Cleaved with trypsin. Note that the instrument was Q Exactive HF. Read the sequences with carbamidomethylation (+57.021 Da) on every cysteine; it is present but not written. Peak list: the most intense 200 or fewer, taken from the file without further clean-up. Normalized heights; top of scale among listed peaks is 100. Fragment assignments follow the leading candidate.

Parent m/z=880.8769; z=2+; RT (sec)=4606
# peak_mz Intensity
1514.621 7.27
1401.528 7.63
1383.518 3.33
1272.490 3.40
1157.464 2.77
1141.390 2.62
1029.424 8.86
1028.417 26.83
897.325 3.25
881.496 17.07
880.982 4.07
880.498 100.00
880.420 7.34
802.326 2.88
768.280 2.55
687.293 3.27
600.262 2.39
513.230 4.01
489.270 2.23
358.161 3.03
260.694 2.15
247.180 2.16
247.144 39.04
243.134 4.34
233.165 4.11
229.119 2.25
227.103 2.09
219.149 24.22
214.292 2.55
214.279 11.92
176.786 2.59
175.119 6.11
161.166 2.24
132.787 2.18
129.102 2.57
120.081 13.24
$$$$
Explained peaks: 120.081 is imm F, 219.149 is a2, 227.103 is EP internal, 243.134 is y2-H2O, 247.144 is b2, 358.161 is y3-H2O, 489.270 is b4, 513.230 is y4, 600.262 is y5, 687.293 is y6, 802.326 is y7, 1028.417 is y9, 1029.424 is y9 M+1, 1157.464 is y10, 1272.490 is y11, 1383.518 is y12-H2O, 1401.528 is y12, 1514.621 is y13
Candidate sequences: {"VFIEDEPEDSSHDEL": "99%"}
Modified residues: none
Chemical formula: C75H109N17O32
Calculated mass: 1759.7425 Da
Matched intensity: 48%
Bond coverage: 9 of 14
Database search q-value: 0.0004